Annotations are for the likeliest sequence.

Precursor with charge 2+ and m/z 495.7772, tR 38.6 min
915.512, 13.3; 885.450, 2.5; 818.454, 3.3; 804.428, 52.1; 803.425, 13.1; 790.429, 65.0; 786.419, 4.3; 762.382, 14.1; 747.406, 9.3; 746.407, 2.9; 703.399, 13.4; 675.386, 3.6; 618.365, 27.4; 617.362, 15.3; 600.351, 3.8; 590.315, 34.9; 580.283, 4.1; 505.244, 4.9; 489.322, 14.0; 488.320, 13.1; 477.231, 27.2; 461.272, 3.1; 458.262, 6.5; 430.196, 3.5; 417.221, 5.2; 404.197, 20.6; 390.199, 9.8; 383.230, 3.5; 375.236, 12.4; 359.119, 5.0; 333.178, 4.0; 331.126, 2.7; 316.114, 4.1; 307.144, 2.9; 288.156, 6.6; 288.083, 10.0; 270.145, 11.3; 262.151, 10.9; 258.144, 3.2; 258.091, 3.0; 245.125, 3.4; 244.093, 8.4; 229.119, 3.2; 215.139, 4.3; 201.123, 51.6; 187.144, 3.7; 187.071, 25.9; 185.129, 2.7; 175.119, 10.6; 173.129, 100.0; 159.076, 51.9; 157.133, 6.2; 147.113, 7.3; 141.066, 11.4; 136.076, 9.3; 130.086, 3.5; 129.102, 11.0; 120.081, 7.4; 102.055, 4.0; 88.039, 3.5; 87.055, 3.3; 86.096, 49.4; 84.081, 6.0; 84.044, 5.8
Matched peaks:
147.113,y(1)
333.178,y(3)
390.199,y(4)
477.231,y(5)
590.315,y(6)
703.399,y(7)
790.429,y(8)
201.123,b(2)
288.156,b(3)
129.102,y(1)-H2O
130.086,y(1)-NH3
258.144,y(2)-H2O
270.145,b(3)-H2O
383.230,b(4)-H2O
173.129,a(2)
331.126,int(SGGE)
84.044,imm. E-H2O
84.081,imm. K-NH3
86.096,imm. L/I
102.055,imm. E
Rank 1: SLSIISGGEK, 99%
PTMs: none
Elemental formula: C42H75N11O16
Theoretical neutral mass: 989.5393 Da
Species: Pisum sativum
Measured neutral mass: 989.540 Da
Order taken from the database: S1-L2, G8-E9
Probably co-isolated: DAGEELLSR (2+), giving y(1) 175.119, b(2) 187.071, b(3) 244.093, y(2) 262.151, y(3) 375.236, y(4) 488.320, y(5) 617.362, y(6) 746.407, y(7) 803.425

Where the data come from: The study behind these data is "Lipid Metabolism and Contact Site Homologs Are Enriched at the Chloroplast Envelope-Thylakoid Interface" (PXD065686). Source organism: Lathyrus oleraceus. Enzyme used for proteolysis: trypsin. The instrument used was Orbitrap Eclipse.